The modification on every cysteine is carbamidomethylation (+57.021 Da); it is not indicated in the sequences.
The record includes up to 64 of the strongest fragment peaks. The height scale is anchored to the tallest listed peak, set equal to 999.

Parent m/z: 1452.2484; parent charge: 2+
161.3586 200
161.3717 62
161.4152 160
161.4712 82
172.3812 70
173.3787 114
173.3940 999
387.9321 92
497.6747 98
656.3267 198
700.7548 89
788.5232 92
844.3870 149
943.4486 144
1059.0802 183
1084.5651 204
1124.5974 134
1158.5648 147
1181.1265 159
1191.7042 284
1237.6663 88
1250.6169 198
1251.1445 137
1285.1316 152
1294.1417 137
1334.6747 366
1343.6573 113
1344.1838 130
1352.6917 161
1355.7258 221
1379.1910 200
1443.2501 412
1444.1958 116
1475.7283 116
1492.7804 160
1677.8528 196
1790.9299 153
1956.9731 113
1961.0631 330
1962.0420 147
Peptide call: AEAAAEIMGVGLLGQHGTIHETEIASVAK
Conf.: secure
PTMs: none
Molecular formula: C125H207N35O42S
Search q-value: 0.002
From protein: D-alanyl-D-alanine carboxypeptidase (FEAC_08450, A0A0D8FWD0)
Location: 80-108
Species: Ferrimicrobium acidiphilum
Neutral mass: 2902.482 Da
Order not shown by the fragments: A1-E6, G11-L12, G14-Q15, G17-I19, E21-E23, I24-A25
Assigned peaks: 1084.57 is y10, 1355.73 is y13, 1492.78 is y14, 1677.85 is y16, 1790.93 is y17, 1961.06 is y19, 1059.08 is y21²⁺, 1124.60 is y22²⁺, 1181.13 is y23²⁺, 656.33 is b7, 844.39 is b9, 943.45 is b10, 1956.97 is b20, 1158.56 is b23²⁺, 1250.62 is b25²⁺, 1294.14 is b26²⁺, 1343.66 is b27²⁺, 1379.19 is b28²⁺, 1475.73 is y14-NH3, 1285.13 is b26-H2O²⁺, 1334.67 is b27-H2O²⁺, 1443.25 is parent-H2O²⁺

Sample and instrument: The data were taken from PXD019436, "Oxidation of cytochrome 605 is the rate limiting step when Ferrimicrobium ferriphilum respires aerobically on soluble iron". Derived from Ferrimicrobium acidiphilum DSM 19497. Conditions of this sample: run type: fraction series; strain: DSM 19497; material: cells; fraction: basic reverse phase fraction 11. Proteins were proteolysed with trypsin. Spectra from Orbitrap Fusion, fragmentation method HCD.